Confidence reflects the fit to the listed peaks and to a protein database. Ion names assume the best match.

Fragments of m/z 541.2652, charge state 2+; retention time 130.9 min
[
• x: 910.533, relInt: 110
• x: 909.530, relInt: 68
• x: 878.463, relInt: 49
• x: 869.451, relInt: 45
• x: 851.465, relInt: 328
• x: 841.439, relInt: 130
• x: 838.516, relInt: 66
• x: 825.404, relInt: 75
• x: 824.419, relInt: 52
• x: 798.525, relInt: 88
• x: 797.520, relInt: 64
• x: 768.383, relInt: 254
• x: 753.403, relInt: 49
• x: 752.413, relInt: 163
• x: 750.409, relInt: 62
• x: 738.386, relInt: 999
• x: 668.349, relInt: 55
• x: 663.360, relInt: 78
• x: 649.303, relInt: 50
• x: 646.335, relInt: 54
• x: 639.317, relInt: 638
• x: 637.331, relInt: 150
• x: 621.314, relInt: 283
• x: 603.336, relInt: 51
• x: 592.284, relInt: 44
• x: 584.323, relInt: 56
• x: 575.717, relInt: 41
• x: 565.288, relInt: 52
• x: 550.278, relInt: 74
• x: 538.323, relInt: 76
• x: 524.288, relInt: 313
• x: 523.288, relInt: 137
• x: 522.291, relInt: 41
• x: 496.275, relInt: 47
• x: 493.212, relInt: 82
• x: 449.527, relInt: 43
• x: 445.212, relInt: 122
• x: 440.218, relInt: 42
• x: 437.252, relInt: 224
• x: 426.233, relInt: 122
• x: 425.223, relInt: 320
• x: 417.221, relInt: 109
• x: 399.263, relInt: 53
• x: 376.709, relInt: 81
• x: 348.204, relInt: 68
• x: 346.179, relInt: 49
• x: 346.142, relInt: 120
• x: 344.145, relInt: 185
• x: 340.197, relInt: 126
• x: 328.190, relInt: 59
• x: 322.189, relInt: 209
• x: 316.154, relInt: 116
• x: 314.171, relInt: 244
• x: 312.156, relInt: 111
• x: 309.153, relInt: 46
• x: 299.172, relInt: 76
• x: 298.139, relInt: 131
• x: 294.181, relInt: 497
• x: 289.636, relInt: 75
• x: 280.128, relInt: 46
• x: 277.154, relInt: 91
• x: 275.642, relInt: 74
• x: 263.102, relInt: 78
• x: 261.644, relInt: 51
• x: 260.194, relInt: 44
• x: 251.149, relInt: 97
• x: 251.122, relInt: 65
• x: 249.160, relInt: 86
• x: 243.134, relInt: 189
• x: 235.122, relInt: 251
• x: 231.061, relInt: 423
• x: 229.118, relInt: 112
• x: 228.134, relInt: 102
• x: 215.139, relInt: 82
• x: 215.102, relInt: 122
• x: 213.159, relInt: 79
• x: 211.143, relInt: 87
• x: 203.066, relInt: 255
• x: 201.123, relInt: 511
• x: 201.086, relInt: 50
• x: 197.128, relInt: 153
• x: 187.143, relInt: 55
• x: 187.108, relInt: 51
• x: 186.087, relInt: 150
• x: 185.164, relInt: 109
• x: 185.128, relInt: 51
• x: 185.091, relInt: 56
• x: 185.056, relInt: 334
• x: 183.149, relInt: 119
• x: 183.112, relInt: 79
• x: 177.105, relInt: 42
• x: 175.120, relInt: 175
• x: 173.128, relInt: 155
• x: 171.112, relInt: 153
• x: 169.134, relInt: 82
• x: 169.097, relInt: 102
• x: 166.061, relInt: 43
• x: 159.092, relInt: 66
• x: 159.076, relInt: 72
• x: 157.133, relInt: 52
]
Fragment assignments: 294.181 [y2 +FK], 425.223 [y3 +M], 524.288 [y4 +V], 639.317 [y5 +D], 738.386 [y6 +V], 851.465 [y7 +I], 426.233 [y7++], 231.061 [b2 +DD], 344.145 [b3 +I], 277.154 [y2-NH3], 203.066 [a2], 316.154 [a3], 314.171 [internal VDV], 346.142 [internal DVM], 445.212 [internal VDVM], 493.212 [internal DVMF]
Possible identities:
#1 DDIVDVMFK: 99%
Formula: C48H76N10O16S; Error: -0.3 ppm; Intensity explained: 37%; Protein match: Malonyl CoA-acyl carrier protein transacylase (fabD, O67041); Location: 58-66; Taxon: Aquifex aeolicus; Neutral mass: 1080.516 Da

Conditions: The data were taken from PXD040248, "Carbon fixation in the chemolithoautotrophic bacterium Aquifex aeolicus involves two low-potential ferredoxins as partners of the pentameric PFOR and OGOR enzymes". The sample was obtained from Aquifex aeolicus. Sample details: strain: VF5; material: cells; medium: SME mineral medium with thiosulfate under H2/CO2; time: late exponential phase; extract: total protein extract (5% SDS), S-Trap digestion. The proteins were cleaved with trypsin. Spectra were recorded on Q Exactive using HCD fragmentation.